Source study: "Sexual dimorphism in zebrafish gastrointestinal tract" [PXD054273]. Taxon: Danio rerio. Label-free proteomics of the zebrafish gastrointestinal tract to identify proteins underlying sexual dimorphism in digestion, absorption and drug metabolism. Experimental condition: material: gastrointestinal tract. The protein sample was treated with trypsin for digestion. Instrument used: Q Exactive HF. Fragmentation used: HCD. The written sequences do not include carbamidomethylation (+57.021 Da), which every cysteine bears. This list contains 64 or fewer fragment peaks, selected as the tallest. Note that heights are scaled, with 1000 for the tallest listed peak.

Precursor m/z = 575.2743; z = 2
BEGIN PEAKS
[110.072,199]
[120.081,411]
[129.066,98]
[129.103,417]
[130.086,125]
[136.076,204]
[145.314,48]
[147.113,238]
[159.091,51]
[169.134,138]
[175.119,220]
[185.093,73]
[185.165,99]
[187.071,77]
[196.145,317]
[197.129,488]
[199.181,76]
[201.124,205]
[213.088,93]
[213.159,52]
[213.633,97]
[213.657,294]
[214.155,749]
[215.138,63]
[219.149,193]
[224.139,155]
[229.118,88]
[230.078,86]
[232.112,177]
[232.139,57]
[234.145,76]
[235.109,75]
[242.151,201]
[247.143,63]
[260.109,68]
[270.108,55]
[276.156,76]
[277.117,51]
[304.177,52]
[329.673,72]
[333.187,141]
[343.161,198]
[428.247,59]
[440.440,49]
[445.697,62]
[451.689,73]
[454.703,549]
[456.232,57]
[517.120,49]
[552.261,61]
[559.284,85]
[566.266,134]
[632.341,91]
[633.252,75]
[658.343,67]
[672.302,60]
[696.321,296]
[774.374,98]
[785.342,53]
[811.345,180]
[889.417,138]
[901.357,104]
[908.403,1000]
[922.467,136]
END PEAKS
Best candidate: QLPDGSFEEK - 99%
Modifications: none | Chemical formula: C50H76N12O19 | Calculated monoisotopic mass: 1148.5350 Da | Precursor error: -0.8 ppm | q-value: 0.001 | Organism: Danio rerio | Precursor neutral mass: 1148.534 Da | Order not fixed by the main ion series: Q1-L2, G5-S6, F7-E8
What each peak is: 120.08: Imm-F, 129.10: y(1)-H2O, 130.09: y(1)-NH3, 147.11: y(1), 185.09: int. PD-CO, 213.09: int. PD, 214.16: a(2), 224.14: b(2)-H2O, 235.11: int. SF, 242.15: b(2), 270.11: int. PDG, 276.16: y(2), 277.12: int. FE, 445.70: y(8)-H2O²⁺, 454.70: y(8)²⁺, 552.26: y(4), 566.27: prec-H2O²⁺, 633.25: int. PDGSFE, 696.32: y(6), 811.35: y(7), 908.40: y(8)